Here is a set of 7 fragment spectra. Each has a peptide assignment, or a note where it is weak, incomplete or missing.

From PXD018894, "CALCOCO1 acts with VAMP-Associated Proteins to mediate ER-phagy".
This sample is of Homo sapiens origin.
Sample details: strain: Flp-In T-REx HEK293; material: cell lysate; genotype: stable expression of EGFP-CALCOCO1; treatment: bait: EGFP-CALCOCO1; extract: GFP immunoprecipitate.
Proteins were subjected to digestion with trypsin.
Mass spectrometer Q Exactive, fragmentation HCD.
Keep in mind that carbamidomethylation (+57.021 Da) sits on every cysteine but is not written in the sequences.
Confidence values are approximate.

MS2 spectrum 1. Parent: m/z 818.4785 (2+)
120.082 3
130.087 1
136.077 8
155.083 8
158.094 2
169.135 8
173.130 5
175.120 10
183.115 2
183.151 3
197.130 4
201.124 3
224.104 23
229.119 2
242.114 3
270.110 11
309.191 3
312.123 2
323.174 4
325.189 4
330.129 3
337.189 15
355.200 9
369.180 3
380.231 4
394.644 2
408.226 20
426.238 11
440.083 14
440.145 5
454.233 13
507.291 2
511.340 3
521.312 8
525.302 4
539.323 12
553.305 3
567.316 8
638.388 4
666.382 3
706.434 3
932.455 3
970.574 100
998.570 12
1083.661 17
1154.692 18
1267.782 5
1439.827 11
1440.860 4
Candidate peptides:
  VEQPVIEEPALKRK	high, 90%
Fragment ions: 970.574 (y8); 1083.661 (y9); 229.119 (b2); 454.233 (b4); 553.305 (b5); 666.382 (b6); 130.087 (y1-NH3); 201.124 (a2); 426.238 (a4); 525.302 (a5); 638.388 (a6); 325.189 (int. QPV)

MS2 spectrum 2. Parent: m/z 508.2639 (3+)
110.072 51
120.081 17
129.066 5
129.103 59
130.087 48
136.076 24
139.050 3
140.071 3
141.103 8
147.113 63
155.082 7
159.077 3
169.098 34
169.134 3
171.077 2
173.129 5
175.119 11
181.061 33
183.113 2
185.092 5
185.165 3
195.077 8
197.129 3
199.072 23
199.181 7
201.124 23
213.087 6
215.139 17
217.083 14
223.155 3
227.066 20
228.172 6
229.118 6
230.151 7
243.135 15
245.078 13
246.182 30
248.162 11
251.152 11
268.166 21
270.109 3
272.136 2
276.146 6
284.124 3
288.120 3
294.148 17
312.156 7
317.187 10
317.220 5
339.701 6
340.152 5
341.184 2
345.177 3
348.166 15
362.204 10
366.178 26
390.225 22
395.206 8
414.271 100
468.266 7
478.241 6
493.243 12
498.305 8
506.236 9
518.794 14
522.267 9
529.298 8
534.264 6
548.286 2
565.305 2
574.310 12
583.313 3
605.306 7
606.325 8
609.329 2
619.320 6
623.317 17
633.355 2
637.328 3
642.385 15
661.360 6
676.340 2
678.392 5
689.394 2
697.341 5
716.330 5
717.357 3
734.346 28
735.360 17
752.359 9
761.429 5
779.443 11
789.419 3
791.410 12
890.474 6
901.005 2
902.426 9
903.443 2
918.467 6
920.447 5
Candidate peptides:
  EDLETGVHLDPAVK	very high, 99%
Fragment ions: 147.113 (y1); 246.182 (y2); 317.220 (y3); 414.271 (y4); 529.298 (y5); 642.385 (y6); 779.443 (y7); 390.225 (y7²⁺); 468.266 (y9²⁺); 518.794 (y10²⁺); 583.313 (y11²⁺); 245.078 (b2); 129.103 (y1-H2O); 130.087 (y1-NH3); 228.172 (y2-H2O); 761.429 (y7-H2O); 574.310 (y11-H2O²⁺); 227.066 (b2-H2O); 340.152 (b3-H2O); 217.083 (a2); 268.166 (int. PAV); 270.109 (int. ETG-H2O); 284.124 (int. DPA); 288.120 (int. ETG); 366.178 (int. HLD); 395.206 (int. TGVH); 110.072 (imm. H)

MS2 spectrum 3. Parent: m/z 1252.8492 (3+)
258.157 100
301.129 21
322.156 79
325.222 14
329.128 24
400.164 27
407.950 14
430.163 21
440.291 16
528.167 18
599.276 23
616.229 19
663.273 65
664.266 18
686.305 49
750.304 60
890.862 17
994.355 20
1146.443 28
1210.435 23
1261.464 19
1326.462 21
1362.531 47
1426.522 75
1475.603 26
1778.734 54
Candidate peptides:
  WNEDATTEDEEAAVGLSCPAALTDSEDESPEDM[+15.9949]R	low, 60%
Fragment ions: 322.156 (y2); 663.273 (y5); 750.304 (y6); 1210.435 (y10); 1426.522 (y12); 1778.734 (y16); 301.129 (b2); 616.229 (b5); 258.157 (y2-CH4SO); 599.276 (y5-CH4SO); 686.305 (y6-CH4SO); 1146.443 (y10-CH4SO); 1362.531 (y12-CH4SO); 1475.603 (y13-CH4SO); 528.167 (b4-NH3); 329.128 (int. CPA); 400.164 (int. CPAA)

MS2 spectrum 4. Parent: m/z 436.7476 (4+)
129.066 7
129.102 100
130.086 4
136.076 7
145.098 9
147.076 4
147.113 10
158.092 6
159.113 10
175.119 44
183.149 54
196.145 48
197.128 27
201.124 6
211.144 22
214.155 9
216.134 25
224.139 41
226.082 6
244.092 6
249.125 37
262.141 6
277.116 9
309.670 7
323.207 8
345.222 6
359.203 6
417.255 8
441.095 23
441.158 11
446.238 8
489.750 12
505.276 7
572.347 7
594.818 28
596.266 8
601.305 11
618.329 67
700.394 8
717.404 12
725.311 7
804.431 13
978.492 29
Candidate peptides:
  QLVSKPLSSSVSNNKR	very high, 99%
Fragment ions: 175.119 (y1); 417.255 (y3); 618.329 (y5); 309.670 (y5²⁺); 717.404 (y6); 359.203 (y6²⁺); 804.431 (y7); 446.238 (y8²⁺); 978.492 (y9); 489.750 (y9²⁺); 594.818 (y11²⁺); 158.092 (y1-NH3); 601.305 (y5-NH3); 224.139 (b2-H2O); 323.207 (b3-H2O); 214.155 (a2)

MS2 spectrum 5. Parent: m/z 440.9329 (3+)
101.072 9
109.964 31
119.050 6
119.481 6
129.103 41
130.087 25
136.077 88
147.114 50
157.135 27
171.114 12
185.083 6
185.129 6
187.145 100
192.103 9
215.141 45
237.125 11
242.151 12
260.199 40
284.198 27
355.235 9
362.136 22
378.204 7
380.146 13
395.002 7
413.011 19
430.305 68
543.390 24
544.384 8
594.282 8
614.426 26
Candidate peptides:
  TLYTDIAIGLLK	very high, 99%
Fragment ions: 147.114 (y1); 260.199 (y2); 187.145 (y3²⁺); 430.305 (y4); 543.390 (y5); 614.426 (y6); 215.141 (b2); 378.204 (b3); 594.282 (b5); 129.103 (y1-H2O); 130.087 (y1-NH3); 157.135 (int. IA-CO); 171.114 (int. IG); 185.129 (int. IA); 242.151 (int. AIG); 284.198 (int. IGL); 355.235 (int. IAIG); 362.136 (int. YTD-H2O); 380.146 (int. YTD); 136.077 (imm. Y)

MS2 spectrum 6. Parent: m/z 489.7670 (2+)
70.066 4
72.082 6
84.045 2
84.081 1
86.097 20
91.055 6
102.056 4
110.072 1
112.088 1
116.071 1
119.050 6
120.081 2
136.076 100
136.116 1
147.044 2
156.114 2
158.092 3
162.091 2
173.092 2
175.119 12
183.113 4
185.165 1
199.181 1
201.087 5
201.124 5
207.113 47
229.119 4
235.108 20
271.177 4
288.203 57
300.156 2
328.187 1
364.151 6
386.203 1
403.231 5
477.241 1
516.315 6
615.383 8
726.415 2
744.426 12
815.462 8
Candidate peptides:
  YAEVLDLR	very high, 99%
Fragment ions: 175.119 (y1); 288.203 (y2); 403.231 (y3); 516.315 (y4); 615.383 (y5); 744.426 (y6); 815.462 (y7); 235.108 (b2); 364.151 (b3); 158.092 (y1-NH3); 271.177 (y2-NH3); 386.203 (y3-NH3); 726.415 (y6-H2O); 207.113 (a2); 173.092 (int. AE-CO); 201.087 (int. AE); 201.124 (int. EV-CO); 229.119 (int. EV); 300.156 (int. AEV); 328.187 (int. VLD); 72.082 (imm. V); 84.045 (imm. E-H2O); 86.097 (imm. L/I); 102.056 (imm. E); 112.088 (imm. R-NH3); 136.076 (imm. Y)

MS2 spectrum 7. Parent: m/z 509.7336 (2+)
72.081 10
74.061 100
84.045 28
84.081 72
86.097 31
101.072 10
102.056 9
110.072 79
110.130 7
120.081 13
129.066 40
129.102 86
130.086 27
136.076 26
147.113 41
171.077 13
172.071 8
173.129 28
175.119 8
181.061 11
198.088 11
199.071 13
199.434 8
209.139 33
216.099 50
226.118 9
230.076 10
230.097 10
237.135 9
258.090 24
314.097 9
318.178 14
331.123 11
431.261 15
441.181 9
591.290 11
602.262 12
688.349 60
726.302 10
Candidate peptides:
  TNDPCLGNK	very high, 99%
Fragment ions: 147.113 (y1); 318.178 (y3); 431.261 (y4); 591.290 (y5); 688.349 (y6); 216.099 (b2); 331.123 (b3); 129.102 (y1-H2O); 130.086 (y1-NH3); 198.088 (b2-H2O); 199.071 (b2-NH3); 314.097 (b3-NH3); 74.061 (a1); 172.071 (int. GN); 230.076 (int. ND); 230.097 (int. PC-CO); 258.090 (int. PC); 84.081 (imm. K-NH3); 86.097 (imm. L/I)